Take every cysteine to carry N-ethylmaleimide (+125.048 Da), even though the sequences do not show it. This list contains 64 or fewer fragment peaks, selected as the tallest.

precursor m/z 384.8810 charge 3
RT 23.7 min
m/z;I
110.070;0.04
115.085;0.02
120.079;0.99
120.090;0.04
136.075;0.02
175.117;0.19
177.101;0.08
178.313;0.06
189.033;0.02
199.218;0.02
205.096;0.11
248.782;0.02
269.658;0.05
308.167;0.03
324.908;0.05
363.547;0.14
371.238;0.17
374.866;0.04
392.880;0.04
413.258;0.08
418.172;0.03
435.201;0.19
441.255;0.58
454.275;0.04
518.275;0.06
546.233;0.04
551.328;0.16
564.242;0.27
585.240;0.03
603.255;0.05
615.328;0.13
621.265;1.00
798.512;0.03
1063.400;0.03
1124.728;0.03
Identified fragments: y1 175.117; b6²⁺ 269.658; y5²⁺ 308.167; parent-CH4SO³⁺ 363.547; y3 371.238; a5 413.258; b5 441.255; y4-CH4SO 454.275; y4 518.275; y5-CH4SO 551.328; y5 615.328
Best hit: RLGGGPPM[+15.9949]PVR (99%)
Modifications: oxidation on M8 | Elemental formula: C49H85N17O13S | Calculated monoisotopic mass: 1151.6233 Da | Error: -1.9 ppm | Explained intensity: 33% | Bonds covered: 5 of 10 | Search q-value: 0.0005

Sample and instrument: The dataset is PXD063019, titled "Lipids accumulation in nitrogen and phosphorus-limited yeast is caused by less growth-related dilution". The study's record names Yarrowia lipolytica and Rhodotorula toruloides. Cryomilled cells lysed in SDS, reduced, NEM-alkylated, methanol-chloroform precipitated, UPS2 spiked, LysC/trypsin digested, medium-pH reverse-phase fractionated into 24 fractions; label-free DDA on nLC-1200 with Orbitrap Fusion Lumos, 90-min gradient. Conditions of this sample: strain: IFO0880; material: cells; method: label-free data-dependent acquisition, Orbitrap Fusion Lumos. Proteolytic enzyme: trypsin. Fragmented using HCD.